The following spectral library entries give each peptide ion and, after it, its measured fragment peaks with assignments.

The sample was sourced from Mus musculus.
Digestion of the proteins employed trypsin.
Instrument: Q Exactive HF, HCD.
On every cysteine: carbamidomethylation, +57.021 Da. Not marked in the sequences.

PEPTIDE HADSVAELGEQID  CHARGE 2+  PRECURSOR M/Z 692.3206
- 129.102	0.224
- 134.044	0.131 (y1)
- 136.075	0.127
- 139.123	0.623
- 147.112	0.108
- 159.076	0.105
- 167.117	0.712
- 173.128	0.098
- 175.118	0.149
- 187.071	0.417
- 195.112	1.000
- 197.128	0.107
- 209.102	0.144 (b2)
- 240.097	0.145
- 247.127	0.241 (y2)
- 258.107	0.125
- 263.137	0.110
- 300.154	0.113 (int(VAE))
- 315.128	0.241 (int(GEQ))
- 357.175	0.113 (y3-H2O)
- 428.213	0.127 (int(LGEQ))
- 440.710	0.168 (b9++)
- 462.229	0.203
- 492.218	0.132 (b5-H2O)
- 510.228	0.166 (b5)
- 564.239	0.182
- 577.256	0.127
- 581.264	0.324 (b6)
- 606.322	0.114
- 690.339	0.130
- 710.308	0.759 (b7)
- 803.423	0.134
- 805.381	0.096 (b8-H2O)
- 823.392	0.440 (b8)
- 880.412	0.300 (b9)
- 932.465	0.109
- 1009.455	0.290 (b10)
- 1137.513	0.324 (b11)
- 1171.555	0.108
- 1189.565	0.822
Match confidence: secure, 99%